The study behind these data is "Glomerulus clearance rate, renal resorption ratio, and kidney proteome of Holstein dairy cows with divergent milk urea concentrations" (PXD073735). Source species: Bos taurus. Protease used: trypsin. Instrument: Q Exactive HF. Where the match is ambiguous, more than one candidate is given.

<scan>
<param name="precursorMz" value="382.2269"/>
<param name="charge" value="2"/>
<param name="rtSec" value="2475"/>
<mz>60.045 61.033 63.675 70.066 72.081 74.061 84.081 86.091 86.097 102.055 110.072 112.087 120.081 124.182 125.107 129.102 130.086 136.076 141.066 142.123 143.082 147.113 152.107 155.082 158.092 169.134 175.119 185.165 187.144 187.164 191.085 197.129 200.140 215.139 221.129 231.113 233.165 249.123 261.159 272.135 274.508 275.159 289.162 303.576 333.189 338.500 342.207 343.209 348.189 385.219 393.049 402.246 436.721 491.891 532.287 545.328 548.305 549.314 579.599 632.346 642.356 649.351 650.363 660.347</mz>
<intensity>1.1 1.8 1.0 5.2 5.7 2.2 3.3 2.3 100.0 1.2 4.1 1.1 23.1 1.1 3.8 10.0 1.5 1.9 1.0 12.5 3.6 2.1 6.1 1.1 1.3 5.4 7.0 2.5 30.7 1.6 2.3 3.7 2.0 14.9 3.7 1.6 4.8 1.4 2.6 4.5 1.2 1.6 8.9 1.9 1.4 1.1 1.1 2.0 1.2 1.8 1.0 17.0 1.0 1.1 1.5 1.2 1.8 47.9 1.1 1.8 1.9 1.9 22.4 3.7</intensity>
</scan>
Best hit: TLFIGGR (strong)
PTMs: none
Error: +0.6 ppm
Protein: Semaphorin-6B (SEMA6B, A0AAA9SQB4)
Residues: 97-103
Observed mass: 762.439 Da
Residues the ladder does not order: T1-L2
Assigned peaks: 175.12 is y1+ +R | 289.16 is y3+ +GG | 402.25 is y4+ +I | 549.31 is y5+ +F | 275.16 is y5++ | 215.14 is b2+ +TL | 158.09 is y1-NH3+ | 272.14 is y3-NH3+ | 385.22 is y4-NH3+ | 532.29 is y5-NH3+ | 197.13 is b2-H2O+ | 74.06 is a1+ | 187.14 is a2+ | 233.17 is int. LF-CO | 261.16 is int. LF | 86.10 is immonium L/I | 112.09 is immonium R-NH3 | 120.08 is immonium F